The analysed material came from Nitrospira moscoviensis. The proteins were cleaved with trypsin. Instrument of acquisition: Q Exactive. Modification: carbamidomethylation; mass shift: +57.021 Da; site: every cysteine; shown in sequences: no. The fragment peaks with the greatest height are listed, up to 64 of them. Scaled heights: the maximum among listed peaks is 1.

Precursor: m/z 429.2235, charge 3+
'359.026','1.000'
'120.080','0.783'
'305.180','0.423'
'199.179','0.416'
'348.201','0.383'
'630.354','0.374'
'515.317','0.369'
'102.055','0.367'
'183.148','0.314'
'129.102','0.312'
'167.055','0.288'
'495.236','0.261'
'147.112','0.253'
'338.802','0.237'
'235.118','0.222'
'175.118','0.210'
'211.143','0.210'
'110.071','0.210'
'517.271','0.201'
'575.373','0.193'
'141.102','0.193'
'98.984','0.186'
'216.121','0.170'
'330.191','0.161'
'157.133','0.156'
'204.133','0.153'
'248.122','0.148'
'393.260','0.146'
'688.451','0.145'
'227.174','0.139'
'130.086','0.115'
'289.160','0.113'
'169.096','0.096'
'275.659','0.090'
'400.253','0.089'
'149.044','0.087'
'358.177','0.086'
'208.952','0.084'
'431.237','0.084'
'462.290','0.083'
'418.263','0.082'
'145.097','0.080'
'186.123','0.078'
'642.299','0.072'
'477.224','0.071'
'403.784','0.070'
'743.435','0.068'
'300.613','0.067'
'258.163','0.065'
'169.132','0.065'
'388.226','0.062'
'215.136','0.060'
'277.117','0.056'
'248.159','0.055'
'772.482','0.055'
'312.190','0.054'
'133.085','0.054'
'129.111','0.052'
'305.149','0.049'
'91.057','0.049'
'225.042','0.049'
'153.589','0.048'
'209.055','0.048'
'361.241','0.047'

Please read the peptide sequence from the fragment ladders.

Converting the precursor at m/z 429.2235 (3+) to neutral mass gives 1284.649 Da.

y ions read from the C-terminal end; the starting point is water plus a proton (19.018):
y1 147.112: +128.094 = K
y2 204.133: +57.021 = G
y3 305.180: +101.047 = T
y4 418.263: +113.083 = L/I
y5 515.317: +97.054 = P
Intact peptide (MH+) less the final y ion: 770.34 = a gap, not read here

b ions: N-terminus first, starting mass one proton (1.007):
b2 235.118: +234.111 = a gap (could be A + Y, or F + S, or H + P, in either order)
b3 348.201: +113.083 = L/I
b4 495.236: +147.035 = M(+15.99)
b5 642.299: +147.063 = F

Given the precursor mass, the b ion at 642.299 and the y ion at 515.317 break bonds that are 129.05 apart: E

Sequence with mass gaps: {234.111}LM[+15.9949]FEPLTGK. Read L as L or I.

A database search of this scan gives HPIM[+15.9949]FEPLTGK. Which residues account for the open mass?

HP accounts for the 234.111 gap (calc. 234.112).
Its calculated mass is 1284.654 Da, and the precursor gives 1284.649.

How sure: 99%
Peak labels:
  147.112 y(1)
  204.133 y(2)
  305.180 y(3)
  418.263 y(4)
  515.317 y(5)
  258.163 y(5)²⁺
  235.118 b(2)
  348.201 b(3)
  495.236 b(4)
  248.122 b(4)²⁺
  642.299 b(5)
  129.102 y(1)-H2O
  130.086 y(1)-NH3
  186.123 y(2)-H2O
  400.253 y(4)-H2O
  517.271 y(9)-H2O²⁺
  330.191 b(3)-H2O
  431.237 b(4)-CH4SO
  477.224 b(4)-H2O
  312.190 internal PLT
  358.177 internal PIM[+15.9949]
  102.055 imm E
  110.071 imm H
  120.080 imm F